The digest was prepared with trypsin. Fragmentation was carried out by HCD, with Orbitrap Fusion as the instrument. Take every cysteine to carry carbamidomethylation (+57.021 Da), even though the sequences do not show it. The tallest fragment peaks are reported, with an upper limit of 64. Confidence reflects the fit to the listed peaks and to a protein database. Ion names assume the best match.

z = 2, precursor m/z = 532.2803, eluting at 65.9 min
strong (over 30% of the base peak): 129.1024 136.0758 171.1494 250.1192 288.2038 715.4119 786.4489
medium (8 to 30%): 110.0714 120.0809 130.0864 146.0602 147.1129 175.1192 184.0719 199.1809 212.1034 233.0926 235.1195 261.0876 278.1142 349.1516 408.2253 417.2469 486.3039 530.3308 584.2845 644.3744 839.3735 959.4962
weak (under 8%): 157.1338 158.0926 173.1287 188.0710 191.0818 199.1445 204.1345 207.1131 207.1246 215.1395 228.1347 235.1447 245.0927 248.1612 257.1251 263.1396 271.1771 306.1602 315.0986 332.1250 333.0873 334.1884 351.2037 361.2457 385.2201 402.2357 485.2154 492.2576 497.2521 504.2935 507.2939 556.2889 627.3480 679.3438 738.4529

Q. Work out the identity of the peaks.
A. y_7 (786.4489); a_2 (250.1192); imm(Y) (136.0758); y_6 (715.4119); y_2 (288.2038); y_1 (175.1192); y_5 (644.3744); b_2 (278.1142); b_3 (349.1516); b_2-NH3 (261.0876); y_4 (530.3308); y_3 (417.2469); b_3-NH3 (332.1250); y_2-NH3 (271.1771); internal-AAN (257.1251); y_5-NH3 (627.3480); y_1-NH3 (158.0926); internal-NL (228.1347)

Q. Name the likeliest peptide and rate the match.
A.
#1 NYAANLELR - 0.99

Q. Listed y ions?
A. y1, y2, y3, y4, y5, y6 and y7.

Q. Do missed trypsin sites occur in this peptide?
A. None were missed.